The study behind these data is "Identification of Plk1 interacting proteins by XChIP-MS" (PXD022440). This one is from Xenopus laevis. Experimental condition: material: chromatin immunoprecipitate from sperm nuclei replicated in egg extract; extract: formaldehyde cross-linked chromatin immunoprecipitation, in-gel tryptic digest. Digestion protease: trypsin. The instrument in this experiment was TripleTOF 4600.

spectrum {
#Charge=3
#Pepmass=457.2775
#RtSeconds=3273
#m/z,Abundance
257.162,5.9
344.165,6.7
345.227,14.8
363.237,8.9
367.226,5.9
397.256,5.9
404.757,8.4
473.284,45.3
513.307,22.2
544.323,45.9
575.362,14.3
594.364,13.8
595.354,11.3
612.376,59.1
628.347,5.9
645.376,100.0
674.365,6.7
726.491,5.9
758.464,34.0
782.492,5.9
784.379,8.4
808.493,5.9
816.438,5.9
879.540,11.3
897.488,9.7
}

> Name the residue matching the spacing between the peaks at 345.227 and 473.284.
For a gap of 128.057, the match is glutamine (Q), with residue mass 128.059.

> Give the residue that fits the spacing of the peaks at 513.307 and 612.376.
The gap comes to 99.069. The residue that fits is valine (V), residue mass 99.068.

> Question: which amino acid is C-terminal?
Arginine (R).

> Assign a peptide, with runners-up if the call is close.
KSPTVVITAQAVR
Match confidence: almost certain

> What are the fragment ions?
[(345.227, "y3"), (473.284, "y4"), (544.323, "y5"), (645.376, "y6"), (758.464, "y7"), (513.307, "b5"), (612.376, "b6"), (363.237, "b7 2+"), (257.162, "y2-NH3"), (628.347, "y6-NH3"), (594.364, "b6-H2O"), (595.354, "b6-NH3"), (808.493, "b8-H2O"), (404.757, "b8-H2O 2+"), (879.540, "b9-H2O")]

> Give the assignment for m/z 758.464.
m/z 758.464 = y7; the last 7 residues (ITAQAVR), charge 1+.

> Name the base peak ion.
The peak at m/z 645.376 is the ion y6, which here means the last 6 residues (TAQAVR), charge 1+.

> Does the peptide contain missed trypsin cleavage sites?
1, on the C-terminal side of K1.

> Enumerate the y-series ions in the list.
y3, y4, y5, y6 and y7.